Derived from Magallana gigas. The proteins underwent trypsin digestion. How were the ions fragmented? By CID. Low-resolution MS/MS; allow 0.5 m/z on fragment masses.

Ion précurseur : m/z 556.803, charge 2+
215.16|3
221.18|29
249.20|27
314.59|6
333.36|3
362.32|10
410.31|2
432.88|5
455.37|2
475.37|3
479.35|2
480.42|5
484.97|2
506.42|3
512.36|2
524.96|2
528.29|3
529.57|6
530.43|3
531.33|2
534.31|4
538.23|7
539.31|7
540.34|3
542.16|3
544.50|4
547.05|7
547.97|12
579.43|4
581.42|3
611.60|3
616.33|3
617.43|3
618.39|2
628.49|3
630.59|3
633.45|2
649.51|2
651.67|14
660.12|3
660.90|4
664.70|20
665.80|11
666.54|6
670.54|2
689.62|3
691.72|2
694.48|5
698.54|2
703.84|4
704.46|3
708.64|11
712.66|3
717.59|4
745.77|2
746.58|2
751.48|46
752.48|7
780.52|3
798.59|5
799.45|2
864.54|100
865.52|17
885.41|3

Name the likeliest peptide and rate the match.
TFLGDVFSVK - 99%

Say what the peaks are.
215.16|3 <?>
221.18|29 <a2>
249.20|27 <b2>
314.59|6 <?>
333.36|3 <y3>
362.32|10 <b3>
410.31|2 <?>
432.88|5 <?>
455.37|2 <?>
475.37|3 <?>
479.35|2 <?>
480.42|5 <y4>
484.97|2 <?>
506.42|3 <?>
512.36|2 <?>
524.96|2 <?>
528.29|3 <?>
529.57|6 <?>
530.43|3 <?>
531.33|2 <?>
534.31|4 <b5>
538.23|7 <?>
539.31|7 <?>
540.34|3 <?>
542.16|3 <?>
544.50|4 <?>
547.05|7 <?>
547.97|12 <prec-H2O²⁺>
579.43|4 <y5>
581.42|3 <?>
611.60|3 <?>
616.33|3 <?>
617.43|3 <?>
618.39|2 <?>
628.49|3 <?>
630.59|3 <?>
633.45|2 <b6>
649.51|2 <?>
651.67|14 <?>
660.12|3 <?>
660.90|4 <?>
664.70|20 <?>
665.80|11 <?>
666.54|6 <?>
670.54|2 <?>
689.62|3 <?>
691.72|2 <?>
694.48|5 <y6>
698.54|2 <?>
703.84|4 <?>
704.46|3 <?>
708.64|11 <?>
712.66|3 <?>
717.59|4 <?>
745.77|2 <?>
746.58|2 <?>
751.48|46 <y7>
752.48|7 <?>
780.52|3 <b7>
798.59|5 <?>
799.45|2 <?>
864.54|100 <y8>
865.52|17 <y8 isotope>
885.41|3 <?>

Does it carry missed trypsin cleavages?
There are none.

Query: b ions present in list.
b2, b3, b5, b6 and b7.

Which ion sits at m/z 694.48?
The peak at m/z 694.48 is y6: the last 6 residues (DVFSVK), charge 1+.